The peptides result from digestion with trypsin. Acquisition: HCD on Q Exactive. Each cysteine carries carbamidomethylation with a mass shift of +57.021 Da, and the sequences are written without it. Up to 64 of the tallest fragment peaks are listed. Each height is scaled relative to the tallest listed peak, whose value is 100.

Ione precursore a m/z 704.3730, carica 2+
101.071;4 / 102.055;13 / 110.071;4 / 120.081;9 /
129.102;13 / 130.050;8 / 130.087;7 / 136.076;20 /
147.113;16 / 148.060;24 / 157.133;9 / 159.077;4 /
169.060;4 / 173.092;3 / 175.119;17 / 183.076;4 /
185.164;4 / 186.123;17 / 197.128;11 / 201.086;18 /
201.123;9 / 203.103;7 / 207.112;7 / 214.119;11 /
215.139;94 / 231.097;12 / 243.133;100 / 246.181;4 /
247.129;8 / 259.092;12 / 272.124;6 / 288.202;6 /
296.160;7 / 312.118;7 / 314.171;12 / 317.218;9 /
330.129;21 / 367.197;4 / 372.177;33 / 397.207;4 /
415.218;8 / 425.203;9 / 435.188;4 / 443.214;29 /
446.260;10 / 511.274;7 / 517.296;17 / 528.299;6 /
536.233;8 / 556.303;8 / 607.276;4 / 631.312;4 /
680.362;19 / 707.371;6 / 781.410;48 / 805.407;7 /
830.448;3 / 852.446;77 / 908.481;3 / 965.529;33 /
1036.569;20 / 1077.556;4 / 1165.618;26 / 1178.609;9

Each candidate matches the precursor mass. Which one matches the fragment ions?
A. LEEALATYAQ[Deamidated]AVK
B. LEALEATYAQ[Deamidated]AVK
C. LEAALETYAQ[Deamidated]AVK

Choose A, LEEALATYAQ[Deamidated]AVK.

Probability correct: 0.99
Peak labels: 147.11 -> y1 | 246.18 -> y2 | 317.22 -> y3 | 446.26 -> y4 | 517.30 -> y5 | 680.36 -> y6 | 781.41 -> y7 | 852.45 -> y8 | 965.53 -> y9 | 1036.57 -> y10 | 1165.62 -> y11 | 243.13 -> b2 | 372.18 -> b3 | 443.21 -> b4 | 556.30 -> b5 | 129.10 -> y1-H2O | 130.09 -> y1-NH3 | 425.20 -> b4-H2O | 215.14 -> a2 | 415.22 -> a4 | 528.30 -> a5 | 173.09 -> int AT | 183.08 -> int EA-H2O | 201.09 -> int EA | 231.10 -> int EE-CO | 259.09 -> int EE | 272.12 -> int AQ[Deamidated]A | 296.16 -> int EAL-H2O | 312.12 -> int EEA-H2O | 314.17 -> int EAL | 330.13 -> int EEA | 435.19 -> int YAQ[Deamidated]A | 102.06 -> imm. E | 136.08 -> imm. Y